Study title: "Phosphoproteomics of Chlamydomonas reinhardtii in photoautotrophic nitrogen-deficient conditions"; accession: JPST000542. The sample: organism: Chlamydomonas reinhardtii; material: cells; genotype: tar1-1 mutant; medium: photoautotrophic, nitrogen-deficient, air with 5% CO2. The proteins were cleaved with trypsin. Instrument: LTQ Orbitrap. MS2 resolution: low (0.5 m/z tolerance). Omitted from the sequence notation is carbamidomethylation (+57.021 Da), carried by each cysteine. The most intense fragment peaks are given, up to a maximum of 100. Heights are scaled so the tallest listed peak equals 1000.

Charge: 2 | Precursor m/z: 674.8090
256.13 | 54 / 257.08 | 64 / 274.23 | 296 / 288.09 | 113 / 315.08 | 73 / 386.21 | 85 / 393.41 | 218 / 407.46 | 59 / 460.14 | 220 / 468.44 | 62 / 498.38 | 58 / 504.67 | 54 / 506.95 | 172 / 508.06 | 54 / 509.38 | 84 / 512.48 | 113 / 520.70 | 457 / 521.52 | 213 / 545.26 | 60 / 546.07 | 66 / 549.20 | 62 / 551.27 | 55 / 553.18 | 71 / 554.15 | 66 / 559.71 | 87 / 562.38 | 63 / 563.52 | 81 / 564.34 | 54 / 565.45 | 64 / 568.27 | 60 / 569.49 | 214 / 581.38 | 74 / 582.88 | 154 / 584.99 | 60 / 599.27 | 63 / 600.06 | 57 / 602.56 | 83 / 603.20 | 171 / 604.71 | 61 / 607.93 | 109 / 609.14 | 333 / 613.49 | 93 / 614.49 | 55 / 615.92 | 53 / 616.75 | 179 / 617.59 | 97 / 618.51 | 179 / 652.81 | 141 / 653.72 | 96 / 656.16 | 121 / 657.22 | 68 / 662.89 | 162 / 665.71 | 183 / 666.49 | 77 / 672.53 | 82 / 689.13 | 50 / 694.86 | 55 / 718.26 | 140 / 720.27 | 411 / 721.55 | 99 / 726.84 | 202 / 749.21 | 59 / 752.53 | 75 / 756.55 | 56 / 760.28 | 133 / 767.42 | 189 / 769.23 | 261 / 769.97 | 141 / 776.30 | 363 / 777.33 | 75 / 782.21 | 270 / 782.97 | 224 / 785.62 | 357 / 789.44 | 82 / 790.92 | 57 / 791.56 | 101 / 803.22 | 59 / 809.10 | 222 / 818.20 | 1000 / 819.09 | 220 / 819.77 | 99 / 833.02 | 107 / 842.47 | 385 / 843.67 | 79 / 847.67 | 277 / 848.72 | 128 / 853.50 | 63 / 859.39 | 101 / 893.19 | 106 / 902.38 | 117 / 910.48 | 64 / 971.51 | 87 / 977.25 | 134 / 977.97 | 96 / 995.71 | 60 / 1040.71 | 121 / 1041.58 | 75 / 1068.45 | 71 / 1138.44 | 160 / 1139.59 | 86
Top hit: LPS(ph)EGPDLGEVR
Posterior probability: 99%
Chemical formula: C54H90N15O23P
Theoretical neutral mass: 1347.6072 Da
Mass error: -2.8 ppm
Neutral mass: 1347.603 Da
Stretches of unproven order: P6-D7, G9-E10, V11-R12
Peak labels: 256.13: y2-H2O, 274.23: y2, 386.21: y3-NH3, 393.41: y7(2+), 460.14: y4, 520.70: y10-H3PO4(2+), 618.51: y11(2+), 665.71: parent-H2O(2+), 767.42: y7-H2O, 776.30: b7, 777.33: b7 iso1, 785.62: y7, 791.56: b8-H3PO4, 842.47: y8, 971.51: y9, 1138.44: y10, 1139.59: y10 iso1